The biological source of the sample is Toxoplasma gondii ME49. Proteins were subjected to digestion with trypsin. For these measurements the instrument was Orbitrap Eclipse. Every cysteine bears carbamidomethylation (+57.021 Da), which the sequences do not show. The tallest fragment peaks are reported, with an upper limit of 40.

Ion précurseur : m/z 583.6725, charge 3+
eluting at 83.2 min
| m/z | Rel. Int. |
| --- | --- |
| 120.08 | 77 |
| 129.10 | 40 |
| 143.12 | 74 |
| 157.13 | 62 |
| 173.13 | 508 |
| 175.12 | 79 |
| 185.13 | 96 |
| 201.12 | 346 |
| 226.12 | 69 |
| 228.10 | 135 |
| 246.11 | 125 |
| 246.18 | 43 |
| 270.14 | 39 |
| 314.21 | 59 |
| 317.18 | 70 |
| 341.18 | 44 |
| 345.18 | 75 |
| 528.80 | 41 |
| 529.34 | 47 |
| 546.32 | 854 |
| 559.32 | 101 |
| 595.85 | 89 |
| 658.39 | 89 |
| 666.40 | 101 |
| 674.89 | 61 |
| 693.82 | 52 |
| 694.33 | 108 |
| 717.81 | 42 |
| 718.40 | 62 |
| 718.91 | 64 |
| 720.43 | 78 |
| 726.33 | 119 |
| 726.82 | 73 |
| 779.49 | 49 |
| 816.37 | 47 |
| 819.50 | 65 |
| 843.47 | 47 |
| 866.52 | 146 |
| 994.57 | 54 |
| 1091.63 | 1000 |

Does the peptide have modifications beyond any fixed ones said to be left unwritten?
Negative.

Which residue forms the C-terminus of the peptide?
The residue is arginine (R).

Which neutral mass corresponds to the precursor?
The m/z less the proton mass (1.00728), all multiplied by 3, is 1747.996 Da.

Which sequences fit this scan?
{"SLLSSAVPQSLHLQLR": "99%"}

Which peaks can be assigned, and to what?
* 173.13 = a_2
* 175.12 = y_1
* 201.12 = b_2
* 226.12 = int. PQ
* 228.10 = int. SSA-H2O
* 246.11 = int. SSA
* 314.21 = b_3
* 345.18 = int. SSAV
* 529.34 = y_4
* 546.32 = y_9++
* 595.85 = y_10++
* 658.39 = b_7
* 666.40 = y_5
* 674.89 = y_12++
* 718.40 = y_13++
* 718.91 = y_13++ isotope
* 779.49 = y_6
* 866.52 = y_7
* 994.57 = y_8
* 1091.63 = y_9

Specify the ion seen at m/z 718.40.
That's y_13++ at m/z 718.40, in other words the last 13 residues (SSAVPQSLHLQLR), charge 2+.

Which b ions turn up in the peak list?
b2, b3 and b7.